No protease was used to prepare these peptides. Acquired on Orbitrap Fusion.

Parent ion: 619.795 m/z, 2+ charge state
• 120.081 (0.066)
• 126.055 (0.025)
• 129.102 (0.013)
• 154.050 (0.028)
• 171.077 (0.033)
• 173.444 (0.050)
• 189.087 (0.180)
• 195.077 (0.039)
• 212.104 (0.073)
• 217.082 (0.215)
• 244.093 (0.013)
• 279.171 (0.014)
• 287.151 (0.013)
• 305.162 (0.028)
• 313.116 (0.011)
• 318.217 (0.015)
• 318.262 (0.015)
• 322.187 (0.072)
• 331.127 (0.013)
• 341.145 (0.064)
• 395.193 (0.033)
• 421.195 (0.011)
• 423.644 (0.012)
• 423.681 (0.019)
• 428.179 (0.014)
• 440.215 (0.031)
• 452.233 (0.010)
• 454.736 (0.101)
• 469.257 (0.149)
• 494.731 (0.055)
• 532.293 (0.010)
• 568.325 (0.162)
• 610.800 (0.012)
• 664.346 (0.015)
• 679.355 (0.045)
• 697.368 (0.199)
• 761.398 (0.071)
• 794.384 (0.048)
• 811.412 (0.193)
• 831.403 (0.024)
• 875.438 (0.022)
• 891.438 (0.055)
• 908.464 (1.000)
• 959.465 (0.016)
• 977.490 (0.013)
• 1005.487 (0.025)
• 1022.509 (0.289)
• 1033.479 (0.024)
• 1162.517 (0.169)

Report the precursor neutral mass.
The value is 1237.575 Da, the product of (m/z − 1.00728) and 2.

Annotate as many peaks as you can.
120.081 (Imm-F), 189.087 (a_2), 212.104 (internal NP), 217.082 (b_2), 244.093 (internal EN), 305.162 (y_2-NH3), 313.116 (b_3-H2O), 322.187 (y_2), 331.127 (b_3), 341.145 (internal ENP), 428.179 (b_4), 440.215 (internal PNEV), 452.233 (y_3-NH3), 454.736 (y_7++), 469.257 (y_3), 532.293 (internal EVFR), 568.325 (y_4), 679.355 (y_5-H2O), 697.368 (y_5), 794.384 (y_6-NH3), 811.412 (y_6), 891.438 (y_7-NH3), 908.464 (y_7), 1005.487 (y_8-NH3), 1022.509 (y_8)

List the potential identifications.
SENPNEVFRF (confidence 99%)

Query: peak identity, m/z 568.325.
Ion: y_4. m/z: 568.325. Corresponds to the last 4 residues (VFRF), charge 1+.

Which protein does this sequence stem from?
Ubiquitin carboxyl-terminal hydrolase 5 (USP5, P45974), residues 454 to 463.

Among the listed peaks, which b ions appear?
b2, b3 and b4.